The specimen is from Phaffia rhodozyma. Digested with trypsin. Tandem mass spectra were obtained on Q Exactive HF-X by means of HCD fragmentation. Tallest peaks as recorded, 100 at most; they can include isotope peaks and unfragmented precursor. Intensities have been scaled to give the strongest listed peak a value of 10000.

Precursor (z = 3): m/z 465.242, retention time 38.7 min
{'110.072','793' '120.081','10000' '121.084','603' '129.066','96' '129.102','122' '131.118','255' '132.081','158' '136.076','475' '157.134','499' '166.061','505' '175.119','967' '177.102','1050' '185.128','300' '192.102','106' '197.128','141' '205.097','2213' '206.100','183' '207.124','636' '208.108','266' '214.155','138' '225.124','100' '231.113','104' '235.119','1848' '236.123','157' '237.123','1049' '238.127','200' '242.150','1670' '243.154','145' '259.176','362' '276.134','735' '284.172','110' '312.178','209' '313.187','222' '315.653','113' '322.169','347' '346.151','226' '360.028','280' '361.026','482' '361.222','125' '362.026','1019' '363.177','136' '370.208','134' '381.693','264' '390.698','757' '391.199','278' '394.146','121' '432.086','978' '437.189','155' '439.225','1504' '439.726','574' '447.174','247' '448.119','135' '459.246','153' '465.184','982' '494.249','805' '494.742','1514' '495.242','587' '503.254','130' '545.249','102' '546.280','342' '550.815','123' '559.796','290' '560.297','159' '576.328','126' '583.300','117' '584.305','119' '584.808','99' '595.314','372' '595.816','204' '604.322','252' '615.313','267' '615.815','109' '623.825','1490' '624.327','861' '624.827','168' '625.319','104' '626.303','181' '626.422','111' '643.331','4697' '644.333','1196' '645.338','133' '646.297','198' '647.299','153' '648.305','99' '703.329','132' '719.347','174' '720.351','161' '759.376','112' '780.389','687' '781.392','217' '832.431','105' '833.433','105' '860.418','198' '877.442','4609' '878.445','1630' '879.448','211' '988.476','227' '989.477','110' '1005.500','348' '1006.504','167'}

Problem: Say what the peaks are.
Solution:
ion	m/z
y1 +R	175.119
y2 +H	312.178
y3 +F	459.246
y4 +S	546.280
y5 +P	643.331
y5^2+	322.169
y6 +H	780.389
y6^2+	390.698
y7 +P	877.442
y7^2+	439.225
y8 +Q	1005.500
y8^2+	503.254
y9^2+ +I	559.796
y10^2+ +A	595.314
y11^2+ +G	623.825
b2 +FG	205.097
b3 +A	276.134
y5-18	625.319
y5-17	626.303
y6-18^2+	381.693
y7-17	860.418
y8-17	988.476
y8-18^2+	494.249
y8-17^2+	494.742
y11-17^2+	615.313
a2	177.102
int. GA	129.066
int. AI-28	157.134
int. AI	185.128
int. PH-28	207.124
int. IQ-28	214.155
int. PH	235.119
int. IQ	242.150
int. AIQ	313.187
int. QPH	363.177
int. GAIQ	370.208
int. PHPSFH	703.329
immonium H	110.072
immonium F	120.081
immonium F 13C	121.084
b2 13C	206.100
int. PH 13C	236.123
int. IQ 13C	243.154
y6^2+ 13C	391.199
y7^2+ 13C	439.726
y8-17^2+ 13C	495.242
y9^2+ 13C	560.297
y10^2+ 13C	595.816
y11-17^2+ 13C	615.815
y11^2+ 13C	624.327
y11^2+ 13C2	624.827
y5 13C	644.333
y5 13C2	645.338
y6 13C	781.392
y7 13C	878.445
y7 13C2	879.448
y8-17 13C	989.477
y8 13C	1006.504

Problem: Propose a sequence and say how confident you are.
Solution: FGAIQPHPSFHR
Match confidence: confident